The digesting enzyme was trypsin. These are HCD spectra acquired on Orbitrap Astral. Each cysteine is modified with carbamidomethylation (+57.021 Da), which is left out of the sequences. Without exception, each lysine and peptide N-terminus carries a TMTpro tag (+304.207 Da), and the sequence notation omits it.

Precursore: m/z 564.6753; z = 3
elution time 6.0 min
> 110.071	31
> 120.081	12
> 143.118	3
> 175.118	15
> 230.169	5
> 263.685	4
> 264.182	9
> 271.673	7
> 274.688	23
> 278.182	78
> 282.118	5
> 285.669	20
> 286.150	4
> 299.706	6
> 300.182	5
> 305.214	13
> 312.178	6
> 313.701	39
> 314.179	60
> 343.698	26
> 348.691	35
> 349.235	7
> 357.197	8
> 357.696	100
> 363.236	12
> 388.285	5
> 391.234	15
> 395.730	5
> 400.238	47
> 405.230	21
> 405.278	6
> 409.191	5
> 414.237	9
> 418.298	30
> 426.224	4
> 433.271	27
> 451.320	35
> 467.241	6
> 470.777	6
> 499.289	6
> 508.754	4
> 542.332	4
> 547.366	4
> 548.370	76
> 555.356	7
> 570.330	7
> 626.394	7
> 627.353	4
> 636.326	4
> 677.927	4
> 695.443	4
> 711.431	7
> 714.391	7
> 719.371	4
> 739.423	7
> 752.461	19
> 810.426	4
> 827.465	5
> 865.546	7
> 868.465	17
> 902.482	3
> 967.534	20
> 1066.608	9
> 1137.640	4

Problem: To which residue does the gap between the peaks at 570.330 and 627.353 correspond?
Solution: With a residue mass of 57.021, glycine (G) matches the gap of 57.023.

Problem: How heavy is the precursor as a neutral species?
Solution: Neutral mass = 3 × (m/z − 1.00728) = 1691.004 Da.

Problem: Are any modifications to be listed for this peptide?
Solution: No.

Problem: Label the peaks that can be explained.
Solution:
| m/z | ion |
|---|---|
| 451.320 | y1 +K |
| 548.370 | y2 +P |
| 274.688 | y2^2 |
| 695.443 | y3 +F |
| 752.461 | y4 +G |
| 865.546 | y5 +L |
| 433.271 | b1 +Q |
| 570.330 | b2 +H |
| 285.669 | b2^2 |
| 627.353 | b3 +G |
| 314.179 | b3^2 |
| 714.391 | b4 +S |
| 357.696 | b4^2 |
| 827.465 | b5 +I |
| 414.237 | b5^2 |
| 470.777 | b6^2 +L |
| 499.289 | b7^2 +G |
| 348.691 | b4-18^2 |
| 405.230 | b5-18^2 |
| 405.278 | a1 |
| 542.332 | a2 |
| 282.118 | int HGS |
| 110.071 | imm H |
| 120.081 | imm F |
| 305.214 | whole tag |

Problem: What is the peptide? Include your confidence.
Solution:
1. QHGSILGFPK | very strong

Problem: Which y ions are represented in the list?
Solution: y1, y2, y3, y4 and y5.

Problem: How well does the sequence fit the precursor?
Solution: Expected m/z 564.6745; deviation +1.5 ppm.

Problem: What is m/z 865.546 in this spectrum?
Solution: m/z: 865.546 | Ion: y5 | Description: the last 5 residues (LGFPK), charge 1+

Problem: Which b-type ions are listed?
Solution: b1, b2, b3, b4, b5, b6 and b7.